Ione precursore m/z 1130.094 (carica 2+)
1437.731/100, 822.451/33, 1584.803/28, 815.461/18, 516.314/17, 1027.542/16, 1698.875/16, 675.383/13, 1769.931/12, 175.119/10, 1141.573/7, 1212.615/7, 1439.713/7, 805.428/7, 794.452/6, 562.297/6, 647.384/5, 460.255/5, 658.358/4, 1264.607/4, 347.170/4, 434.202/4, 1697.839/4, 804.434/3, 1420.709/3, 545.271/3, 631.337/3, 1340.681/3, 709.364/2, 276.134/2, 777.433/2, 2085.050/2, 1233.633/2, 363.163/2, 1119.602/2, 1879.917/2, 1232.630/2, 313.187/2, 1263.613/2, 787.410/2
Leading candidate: KSFQALFPQANPDALDLLDR
Match probability: 99%
Competing matches: -
Elemental formula: C102H159N27O31 | Intensity explained: 83% | Bonds covered: 10 of 19 | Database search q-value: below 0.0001 | Species: Sordaria macrospora | Residues the ladder does not order: K1-A5, A10-N11, P12-D13, A14-L15, L17-D19
Annotation:
* 175.119 = y1
* 516.314 = y4
* 631.337 = y5
* 815.461 = y7
* 1027.542 = y9
* 1212.615 = y11
* 1340.681 = y12
* 1437.731 = y13
* 1584.803 = y14
* 562.297 = b5
* 675.383 = b6
* 822.451 = b7
* 1232.630 = b11
* 2085.050 = b19
* 1420.709 = y13-NH3
* 545.271 = b5-NH3
* 658.358 = b6-NH3
* 804.434 = b7-H2O
* 805.428 = b7-NH3
* 647.384 = a6
* 794.452 = a7
* 276.134 = int FQ
* 313.187 = int QAL
* 347.170 = int FQA
* 363.163 = int SFQ
* 434.202 = int SFQA
* 460.255 = int FQAL
* 1233.633 = b11 isotope

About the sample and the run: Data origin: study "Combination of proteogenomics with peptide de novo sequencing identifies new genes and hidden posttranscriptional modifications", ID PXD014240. The sample is from Sordaria macrospora. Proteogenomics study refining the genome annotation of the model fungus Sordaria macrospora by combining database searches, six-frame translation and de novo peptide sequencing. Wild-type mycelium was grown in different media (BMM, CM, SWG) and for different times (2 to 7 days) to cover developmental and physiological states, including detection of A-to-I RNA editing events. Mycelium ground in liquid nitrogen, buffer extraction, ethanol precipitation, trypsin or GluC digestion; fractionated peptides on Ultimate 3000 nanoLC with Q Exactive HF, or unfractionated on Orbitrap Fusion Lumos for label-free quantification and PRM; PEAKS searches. Experimental condition: strain: R19027 (wild type); genotype: wild type; genome: PRJNA391581; material: mycelium; time: 7 days; medium: BMM liquid medium; method: trypsin digestion, pH 8. The protease here was trypsin.